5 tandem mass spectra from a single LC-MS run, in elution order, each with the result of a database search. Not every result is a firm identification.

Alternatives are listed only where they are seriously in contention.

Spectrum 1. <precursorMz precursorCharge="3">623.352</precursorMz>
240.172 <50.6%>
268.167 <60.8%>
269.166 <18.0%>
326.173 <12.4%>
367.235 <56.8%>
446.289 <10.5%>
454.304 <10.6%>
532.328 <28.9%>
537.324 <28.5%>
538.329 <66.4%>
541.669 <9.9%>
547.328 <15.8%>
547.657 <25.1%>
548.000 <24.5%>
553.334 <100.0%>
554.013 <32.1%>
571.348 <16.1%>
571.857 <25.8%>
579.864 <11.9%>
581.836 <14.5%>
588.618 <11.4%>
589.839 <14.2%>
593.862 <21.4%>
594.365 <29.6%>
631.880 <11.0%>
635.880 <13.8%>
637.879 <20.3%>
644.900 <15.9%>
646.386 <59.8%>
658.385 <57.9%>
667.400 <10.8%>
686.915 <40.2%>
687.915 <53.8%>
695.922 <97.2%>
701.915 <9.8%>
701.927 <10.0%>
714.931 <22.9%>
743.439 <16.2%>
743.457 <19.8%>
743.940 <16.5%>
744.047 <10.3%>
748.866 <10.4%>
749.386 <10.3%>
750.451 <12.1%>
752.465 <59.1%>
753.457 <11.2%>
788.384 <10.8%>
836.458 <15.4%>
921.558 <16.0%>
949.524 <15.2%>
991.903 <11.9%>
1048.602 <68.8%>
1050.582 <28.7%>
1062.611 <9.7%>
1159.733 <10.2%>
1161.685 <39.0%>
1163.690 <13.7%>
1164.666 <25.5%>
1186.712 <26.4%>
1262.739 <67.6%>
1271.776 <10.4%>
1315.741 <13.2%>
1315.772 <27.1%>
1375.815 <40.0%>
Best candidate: AKSYTELGEKLSWLLK selected as M+2, probability 45%
Observed mass: 1867.034 Da (M+2 peak)
Peak labels:
240.172 <50.6%> none
268.167 <60.8%> none
269.166 <18.0%> none
326.173 <12.4%> none
367.235 <56.8%> none
446.289 <10.5%> none
454.304 <10.6%> none
532.328 <28.9%> none
537.324 <28.5%> y9 2+
538.329 <66.4%> none
541.669 <9.9%> none
547.328 <15.8%> none
547.657 <25.1%> none
548.000 <24.5%> none
553.334 <100.0%> none
554.013 <32.1%> none
571.348 <16.1%> none
571.857 <25.8%> none
579.864 <11.9%> none
581.836 <14.5%> none
588.618 <11.4%> none
589.839 <14.2%> none
593.862 <21.4%> y10 2+
594.365 <29.6%> y10 2+ 13C
631.880 <11.0%> none
635.880 <13.8%> none
637.879 <20.3%> none
644.900 <15.9%> none
646.386 <59.8%> y5
658.385 <57.9%> y11 2+
667.400 <10.8%> none
686.915 <40.2%> none
687.915 <53.8%> none
695.922 <97.2%> none
701.915 <9.8%> none
701.927 <10.0%> none
714.931 <22.9%> none
743.439 <16.2%> none
743.457 <19.8%> none
743.940 <16.5%> none
744.047 <10.3%> none
748.866 <10.4%> none
749.386 <10.3%> none
750.451 <12.1%> none
752.465 <59.1%> none
753.457 <11.2%> none
788.384 <10.8%> none
836.458 <15.4%> none
921.558 <16.0%> none
949.524 <15.2%> none
991.903 <11.9%> none
1048.602 <68.8%> none
1050.582 <28.7%> none
1062.611 <9.7%> none
1159.733 <10.2%> none
1161.685 <39.0%> none
1163.690 <13.7%> none
1164.666 <25.5%> none
1186.712 <26.4%> y10
1262.739 <67.6%> none
1271.776 <10.4%> none
1315.741 <13.2%> none
1315.772 <27.1%> y11
1375.815 <40.0%> none

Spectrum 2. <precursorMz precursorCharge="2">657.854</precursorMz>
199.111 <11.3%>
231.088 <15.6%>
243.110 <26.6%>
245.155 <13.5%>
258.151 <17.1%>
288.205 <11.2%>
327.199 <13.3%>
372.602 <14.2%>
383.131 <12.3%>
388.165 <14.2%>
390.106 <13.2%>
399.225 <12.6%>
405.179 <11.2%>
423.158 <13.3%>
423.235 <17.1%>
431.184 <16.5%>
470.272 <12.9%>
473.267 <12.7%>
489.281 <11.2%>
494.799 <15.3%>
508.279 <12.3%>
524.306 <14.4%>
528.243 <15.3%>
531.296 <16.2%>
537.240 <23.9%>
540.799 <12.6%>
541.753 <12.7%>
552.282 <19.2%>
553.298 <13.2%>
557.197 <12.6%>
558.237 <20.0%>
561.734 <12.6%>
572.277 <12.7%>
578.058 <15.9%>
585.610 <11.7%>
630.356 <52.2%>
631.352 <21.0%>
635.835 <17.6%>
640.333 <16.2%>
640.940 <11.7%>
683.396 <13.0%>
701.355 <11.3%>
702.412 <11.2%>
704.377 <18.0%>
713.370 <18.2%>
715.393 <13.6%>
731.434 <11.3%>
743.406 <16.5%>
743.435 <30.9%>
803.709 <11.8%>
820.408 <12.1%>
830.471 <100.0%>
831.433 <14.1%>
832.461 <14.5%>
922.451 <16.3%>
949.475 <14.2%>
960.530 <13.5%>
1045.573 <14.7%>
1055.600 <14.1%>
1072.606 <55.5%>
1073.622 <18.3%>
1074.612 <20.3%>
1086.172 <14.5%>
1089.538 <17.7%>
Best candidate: [Carbamidomethyl]-GQLESIVENIR, probability 70%
Observed mass: 1313.693 Da
Peak labels:
199.111 <11.3%> none
231.088 <15.6%> none
243.110 <26.6%> b2
245.155 <13.5%> none
258.151 <17.1%> none
288.205 <11.2%> y2
327.199 <13.3%> none
372.602 <14.2%> none
383.131 <12.3%> none
388.165 <14.2%> none
390.106 <13.2%> none
399.225 <12.6%> none
405.179 <11.2%> none
423.158 <13.3%> none
423.235 <17.1%> none
431.184 <16.5%> none
470.272 <12.9%> none
473.267 <12.7%> none
489.281 <11.2%> none
494.799 <15.3%> none
508.279 <12.3%> none
524.306 <14.4%> none
528.243 <15.3%> none
531.296 <16.2%> y4
537.240 <23.9%> none
540.799 <12.6%> none
541.753 <12.7%> none
552.282 <19.2%> none
553.298 <13.2%> none
557.197 <12.6%> none
558.237 <20.0%> none
561.734 <12.6%> none
572.277 <12.7%> b5
578.058 <15.9%> none
585.610 <11.7%> none
630.356 <52.2%> y5
631.352 <21.0%> none
635.835 <17.6%> none
640.333 <16.2%> none
640.940 <11.7%> none
683.396 <13.0%> none
701.355 <11.3%> none
702.412 <11.2%> none
704.377 <18.0%> none
713.370 <18.2%> none
715.393 <13.6%> none
731.434 <11.3%> none
743.406 <16.5%> none
743.435 <30.9%> y6
803.709 <11.8%> none
820.408 <12.1%> none
830.471 <100.0%> y7
831.433 <14.1%> none
832.461 <14.5%> none
922.451 <16.3%> none
949.475 <14.2%> none
960.530 <13.5%> none
1045.573 <14.7%> none
1055.600 <14.1%> none
1072.606 <55.5%> y9
1073.622 <18.3%> none
1074.612 <20.3%> none
1086.172 <14.5%> none
1089.538 <17.7%> none

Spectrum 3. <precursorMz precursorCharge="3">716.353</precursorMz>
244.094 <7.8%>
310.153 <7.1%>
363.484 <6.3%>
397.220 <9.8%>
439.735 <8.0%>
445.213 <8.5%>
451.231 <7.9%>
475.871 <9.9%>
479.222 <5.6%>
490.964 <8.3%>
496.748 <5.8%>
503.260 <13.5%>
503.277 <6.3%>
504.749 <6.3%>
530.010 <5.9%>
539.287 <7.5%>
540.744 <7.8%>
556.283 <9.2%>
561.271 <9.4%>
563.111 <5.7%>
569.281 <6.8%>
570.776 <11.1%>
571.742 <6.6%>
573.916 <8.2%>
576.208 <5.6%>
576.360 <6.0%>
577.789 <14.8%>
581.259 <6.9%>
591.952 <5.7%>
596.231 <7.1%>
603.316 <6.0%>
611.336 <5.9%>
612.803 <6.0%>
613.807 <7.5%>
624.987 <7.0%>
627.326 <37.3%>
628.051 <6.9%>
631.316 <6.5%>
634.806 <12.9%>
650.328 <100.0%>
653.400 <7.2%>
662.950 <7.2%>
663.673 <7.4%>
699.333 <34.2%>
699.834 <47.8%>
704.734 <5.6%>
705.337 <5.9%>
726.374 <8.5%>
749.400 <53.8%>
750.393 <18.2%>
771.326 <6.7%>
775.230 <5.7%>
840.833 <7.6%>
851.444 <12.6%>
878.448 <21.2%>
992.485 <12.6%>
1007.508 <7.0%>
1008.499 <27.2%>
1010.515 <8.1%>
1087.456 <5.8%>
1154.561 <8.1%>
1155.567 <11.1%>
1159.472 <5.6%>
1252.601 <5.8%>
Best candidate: unassigned
Observed mass: 2146.037 Da

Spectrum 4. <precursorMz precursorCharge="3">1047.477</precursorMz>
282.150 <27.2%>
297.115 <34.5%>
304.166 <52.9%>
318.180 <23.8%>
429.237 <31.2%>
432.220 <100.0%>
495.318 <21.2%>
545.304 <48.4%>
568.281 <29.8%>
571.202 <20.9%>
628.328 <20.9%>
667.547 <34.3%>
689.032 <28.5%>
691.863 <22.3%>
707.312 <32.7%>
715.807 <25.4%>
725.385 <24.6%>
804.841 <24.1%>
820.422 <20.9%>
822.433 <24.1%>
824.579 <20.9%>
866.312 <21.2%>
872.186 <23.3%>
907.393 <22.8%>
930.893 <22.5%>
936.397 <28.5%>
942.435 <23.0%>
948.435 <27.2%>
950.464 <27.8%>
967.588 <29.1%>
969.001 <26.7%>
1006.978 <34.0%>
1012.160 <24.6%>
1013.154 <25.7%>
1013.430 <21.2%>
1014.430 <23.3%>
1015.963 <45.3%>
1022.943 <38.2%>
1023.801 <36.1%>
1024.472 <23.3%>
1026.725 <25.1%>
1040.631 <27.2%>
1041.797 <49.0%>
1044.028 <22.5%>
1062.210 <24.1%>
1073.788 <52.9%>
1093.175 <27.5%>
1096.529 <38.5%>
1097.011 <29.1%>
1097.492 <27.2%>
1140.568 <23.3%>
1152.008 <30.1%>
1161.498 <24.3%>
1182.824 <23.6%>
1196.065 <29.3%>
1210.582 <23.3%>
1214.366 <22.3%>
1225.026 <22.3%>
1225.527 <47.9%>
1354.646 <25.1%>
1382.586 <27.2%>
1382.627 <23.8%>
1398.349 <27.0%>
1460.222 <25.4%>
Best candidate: [Carbamidomethyl]-FTLDC[Carbamidomethyl]THPVEDGIMDAANFEQFLQER, probability 30%
Observed mass: 3139.409 Da
Peak labels:
282.150 <27.2%> none
297.115 <34.5%> none
304.166 <52.9%> y2
318.180 <23.8%> none
429.237 <31.2%> none
432.220 <100.0%> y3
495.318 <21.2%> none
545.304 <48.4%> y4
568.281 <29.8%> none
571.202 <20.9%> none
628.328 <20.9%> none
667.547 <34.3%> none
689.032 <28.5%> none
691.863 <22.3%> none
707.312 <32.7%> none
715.807 <25.4%> none
725.385 <24.6%> none
804.841 <24.1%> none
820.422 <20.9%> y6
822.433 <24.1%> none
824.579 <20.9%> none
866.312 <21.2%> none
872.186 <23.3%> none
907.393 <22.8%> none
930.893 <22.5%> none
936.397 <28.5%> none
942.435 <23.0%> y16 2+
948.435 <27.2%> none
950.464 <27.8%> none
967.588 <29.1%> none
969.001 <26.7%> none
1006.978 <34.0%> none
1012.160 <24.6%> none
1013.154 <25.7%> none
1013.430 <21.2%> none
1014.430 <23.3%> b18-NH3 2+
1015.963 <45.3%> none
1022.943 <38.2%> b18 2+
1023.801 <36.1%> none
1024.472 <23.3%> none
1026.725 <25.1%> none
1040.631 <27.2%> none
1041.797 <49.0%> parent-NH3 3+
1044.028 <22.5%> none
1062.210 <24.1%> none
1073.788 <52.9%> none
1093.175 <27.5%> none
1096.529 <38.5%> y8
1097.011 <29.1%> none
1097.492 <27.2%> none
1140.568 <23.3%> none
1152.008 <30.1%> b20-H2O 2+
1161.498 <24.3%> none
1182.824 <23.6%> none
1196.065 <29.3%> none
1210.582 <23.3%> y9
1214.366 <22.3%> none
1225.026 <22.3%> b21 2+
1225.527 <47.9%> b21 2+ 13C
1354.646 <25.1%> none
1382.586 <27.2%> none
1382.627 <23.8%> none
1398.349 <27.0%> none
1460.222 <25.4%> none

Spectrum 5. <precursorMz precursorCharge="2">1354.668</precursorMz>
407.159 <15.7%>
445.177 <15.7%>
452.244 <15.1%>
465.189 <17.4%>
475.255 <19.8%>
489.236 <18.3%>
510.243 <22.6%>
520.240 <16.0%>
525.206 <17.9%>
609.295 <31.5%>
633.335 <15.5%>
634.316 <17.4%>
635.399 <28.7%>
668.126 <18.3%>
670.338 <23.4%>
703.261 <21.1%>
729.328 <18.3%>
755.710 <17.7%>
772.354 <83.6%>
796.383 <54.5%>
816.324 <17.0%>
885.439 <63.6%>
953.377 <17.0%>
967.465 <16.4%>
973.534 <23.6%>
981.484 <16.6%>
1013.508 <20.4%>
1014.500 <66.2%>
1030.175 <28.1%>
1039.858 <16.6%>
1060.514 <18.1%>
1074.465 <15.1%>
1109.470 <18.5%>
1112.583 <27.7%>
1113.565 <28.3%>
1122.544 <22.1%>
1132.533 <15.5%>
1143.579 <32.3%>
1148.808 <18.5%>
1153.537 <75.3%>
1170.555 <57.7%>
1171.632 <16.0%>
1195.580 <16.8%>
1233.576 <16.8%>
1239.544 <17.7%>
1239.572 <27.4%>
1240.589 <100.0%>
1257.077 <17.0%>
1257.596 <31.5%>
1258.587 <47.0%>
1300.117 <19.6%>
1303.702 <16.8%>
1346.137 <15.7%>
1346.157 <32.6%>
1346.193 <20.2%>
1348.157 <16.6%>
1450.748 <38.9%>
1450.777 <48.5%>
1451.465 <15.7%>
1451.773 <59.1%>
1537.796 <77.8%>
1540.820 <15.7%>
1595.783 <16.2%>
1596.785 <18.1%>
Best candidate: IIQDYYC[Carbamidomethyl]TLSPLQVQLYEDFAK selected as M+1, probability 70%; alternatively IIQ[Deamidated]DYYC[Carbamidomethyl]TLSPLQVQLYEDFAK, probability 15%
Protein match: TATA-binding protein-associated factor 172 (BTAF1, O14981) | Observed mass: 2707.321 Da (M+1 peak)
Peak labels (top candidate):
407.159 <15.7%> int QDY
445.177 <15.7%> none
452.244 <15.1%> b4-H2O
465.189 <17.4%> none
475.255 <19.8%> none
489.236 <18.3%> none
510.243 <22.6%> none
520.240 <16.0%> int IQDY
525.206 <17.9%> none
609.295 <31.5%> y5
633.335 <15.5%> b5
634.316 <17.4%> none
635.399 <28.7%> none
668.126 <18.3%> none
670.338 <23.4%> none
703.261 <21.1%> none
729.328 <18.3%> none
755.710 <17.7%> none
772.354 <83.6%> y6
796.383 <54.5%> b6
816.324 <17.0%> none
885.439 <63.6%> y7
953.377 <17.0%> none
967.465 <16.4%> none
973.534 <23.6%> none
981.484 <16.6%> none
1013.508 <20.4%> y8
1014.500 <66.2%> none
1030.175 <28.1%> none
1039.858 <16.6%> none
1060.514 <18.1%> none
1074.465 <15.1%> none
1109.470 <18.5%> none
1112.583 <27.7%> y9
1113.565 <28.3%> none
1122.544 <22.1%> none
1132.533 <15.5%> none
1143.579 <32.3%> none
1148.808 <18.5%> none
1153.537 <75.3%> b9-NH3
1170.555 <57.7%> b9
1171.632 <16.0%> none
1195.580 <16.8%> none
1233.576 <16.8%> none
1239.544 <17.7%> none
1239.572 <27.4%> b10-H2O
1240.589 <100.0%> none
1257.077 <17.0%> none
1257.596 <31.5%> b10
1258.587 <47.0%> none
1300.117 <19.6%> none
1303.702 <16.8%> none
1346.137 <15.7%> none
1346.157 <32.6%> none
1346.193 <20.2%> none
1348.157 <16.6%> none
1450.748 <38.9%> y12
1450.777 <48.5%> none
1451.465 <15.7%> none
1451.773 <59.1%> none
1537.796 <77.8%> y13
1540.820 <15.7%> none
1595.783 <16.2%> b13
1596.785 <18.1%> b13 13C

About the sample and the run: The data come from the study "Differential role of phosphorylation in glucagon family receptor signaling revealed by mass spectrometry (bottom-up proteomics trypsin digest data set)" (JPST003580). Species: Homo sapiens. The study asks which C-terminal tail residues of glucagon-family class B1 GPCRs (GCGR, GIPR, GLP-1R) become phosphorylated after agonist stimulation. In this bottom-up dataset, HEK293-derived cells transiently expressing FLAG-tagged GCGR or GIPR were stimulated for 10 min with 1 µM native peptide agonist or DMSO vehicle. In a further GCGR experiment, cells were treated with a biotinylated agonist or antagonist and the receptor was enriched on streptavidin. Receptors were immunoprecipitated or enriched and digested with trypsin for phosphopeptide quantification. FreeStyle 293-F lysates; anti-FLAG (or streptavidin) enrichment on AssayMap Bravo; reduction, alkylation, trypsin/Lys-C digest; nanoElute C18 80 min gradient on timsTOF Pro, DDA-PASEF and DIA-PASEF; Mascot search and Skyline quantification. Recorded for this sample: strain: FreeStyle 293-F; material: cells; treatment: vehicle (DMSO); time: 10 min. Cleaved with trypsin.